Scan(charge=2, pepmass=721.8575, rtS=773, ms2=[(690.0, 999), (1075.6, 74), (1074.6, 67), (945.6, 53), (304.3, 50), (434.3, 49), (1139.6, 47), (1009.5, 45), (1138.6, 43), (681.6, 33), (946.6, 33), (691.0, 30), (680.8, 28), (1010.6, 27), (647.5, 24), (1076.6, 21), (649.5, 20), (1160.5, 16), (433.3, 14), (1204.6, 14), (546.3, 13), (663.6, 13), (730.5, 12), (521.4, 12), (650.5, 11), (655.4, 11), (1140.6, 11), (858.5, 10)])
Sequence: [+304.2054]-ESQM[+15.9949]TIEER, fairly high, 90%
Elemental formula: C51[13C]7H99N16[15N]O23S | Backbone bonds with an ion: 6 of 8 | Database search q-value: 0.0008 | Precursor neutral mass: 1441.700 Da | Order taken from the database: T5-I6, E8-R9
Ions assigned: y2 +ER (304.3), y3 +E (433.3), y5 +TI (647.5), y8 +SQM[+15.9949] (1009.5), b1 +[+304.2054]-E (434.3), b2 +S (521.4), b3 +Q (649.5), b6 +M[+15.9949]TI (1010.6), b7 +E (1139.6), b3 iso1 (650.5), b7 iso1 (1140.6)

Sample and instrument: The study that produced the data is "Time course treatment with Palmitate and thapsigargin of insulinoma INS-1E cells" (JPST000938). The sample material stems from Rattus rattus. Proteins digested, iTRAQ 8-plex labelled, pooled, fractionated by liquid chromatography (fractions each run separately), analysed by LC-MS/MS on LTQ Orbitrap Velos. The sample: material: INS-1E insulinoma cells; strain: INS-1E. Cleaved with trypsin. The instrument was LTQ Orbitrap Velos, and the fragmentation method was CID. Fragment tolerance: 0.5 m/z.